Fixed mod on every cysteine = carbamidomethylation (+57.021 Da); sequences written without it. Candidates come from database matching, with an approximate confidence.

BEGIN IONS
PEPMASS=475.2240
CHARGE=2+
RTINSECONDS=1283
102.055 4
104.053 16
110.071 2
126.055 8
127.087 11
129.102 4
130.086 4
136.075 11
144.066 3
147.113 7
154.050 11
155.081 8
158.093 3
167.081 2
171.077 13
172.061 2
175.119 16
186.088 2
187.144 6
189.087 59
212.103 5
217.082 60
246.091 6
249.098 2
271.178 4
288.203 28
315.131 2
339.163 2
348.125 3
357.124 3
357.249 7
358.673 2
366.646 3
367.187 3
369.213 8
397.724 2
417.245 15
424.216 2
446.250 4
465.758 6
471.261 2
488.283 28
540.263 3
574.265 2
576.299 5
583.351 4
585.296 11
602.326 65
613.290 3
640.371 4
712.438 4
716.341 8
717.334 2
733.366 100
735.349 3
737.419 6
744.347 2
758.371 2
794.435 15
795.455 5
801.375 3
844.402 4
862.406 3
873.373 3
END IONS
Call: SEMNAELR
Posterior probability: 99%
Error: -0.0 ppm
Share of listed intensity explained: 69%
Backbone bonds with an ion: 7 of 7
Measured neutral mass: 948.433 Da
Order not fixed by the main ion series: none
Annotation: 102.06 -> E immonium; 104.05 -> M immonium; 158.09 -> y1-NH3; 175.12 -> y1; 186.09 -> int(NA); 189.09 -> a2; 217.08 -> b2; 246.09 -> int(MN); 271.18 -> y2-NH3; 288.20 -> y2; 315.13 -> int(NAE); 348.13 -> b3; 358.67 -> y6-NH3²⁺; 367.19 -> y6²⁺; 417.25 -> y3; 488.28 -> y4; 585.30 -> y5-NH3; 602.33 -> y5; 716.34 -> y6-NH3; 733.37 -> y6; 844.40 -> y7-H2O; 862.41 -> y7

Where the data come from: Sample details: run type: standard. MS2 fragmentation method: HCD. No biological sample was used; the peptides were synthesised.